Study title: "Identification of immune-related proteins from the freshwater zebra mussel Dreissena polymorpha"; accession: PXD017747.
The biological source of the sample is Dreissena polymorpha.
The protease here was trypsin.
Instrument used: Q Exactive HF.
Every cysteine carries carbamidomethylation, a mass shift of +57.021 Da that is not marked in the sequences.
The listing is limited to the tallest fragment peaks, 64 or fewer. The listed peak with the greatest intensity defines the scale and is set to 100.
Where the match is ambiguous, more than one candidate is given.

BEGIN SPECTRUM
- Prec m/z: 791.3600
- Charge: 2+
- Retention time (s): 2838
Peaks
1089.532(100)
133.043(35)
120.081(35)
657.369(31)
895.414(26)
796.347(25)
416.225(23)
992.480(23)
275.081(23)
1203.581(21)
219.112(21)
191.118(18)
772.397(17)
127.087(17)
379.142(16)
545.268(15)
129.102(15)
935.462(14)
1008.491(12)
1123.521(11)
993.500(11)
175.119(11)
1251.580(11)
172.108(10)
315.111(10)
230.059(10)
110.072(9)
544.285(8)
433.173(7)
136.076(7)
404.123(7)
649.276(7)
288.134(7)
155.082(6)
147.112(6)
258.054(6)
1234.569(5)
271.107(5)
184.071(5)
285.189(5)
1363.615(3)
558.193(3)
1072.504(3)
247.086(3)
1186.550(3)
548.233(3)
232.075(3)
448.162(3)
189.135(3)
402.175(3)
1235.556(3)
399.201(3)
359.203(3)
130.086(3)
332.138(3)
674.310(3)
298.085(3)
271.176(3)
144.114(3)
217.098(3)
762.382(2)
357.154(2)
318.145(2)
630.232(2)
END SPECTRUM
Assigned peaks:
mz,ion
120.081,imm(F)
127.087,int(PG-CO)
133.043,imm(C(cam))
136.076,imm(Y)
155.082,int(PG)
175.119,y1
191.118,a2
219.112,b2
232.075,int(AC)
247.086,int(CN-CO)
275.081,int(CN)
318.145,int(PGY)
359.203,y3
379.142,b3
399.201,y4-NH3
416.225,y4
433.173,int(PGYD)
544.285,y5
545.268,y10^2
630.232,b6-NH3
657.369,y6
674.310,int(PGYDLQ)
772.397,y7
935.462,y8
992.480,y9
1072.504,y10-NH3
1089.532,y10
1186.550,y11-NH3
1203.581,y11
1363.615,y12
Peptide call: FACNPGYDLQGPSR
How sure: confident, 99%
Other candidates: none in contention
Molecular formula: C68H100N20O22S | Theoretical neutral mass: 1580.7042 Da | Precursor mass error: +0.8 ppm | Observed mass: 1580.705 Da | Stretches of unproven order: F1-A2, P12-S13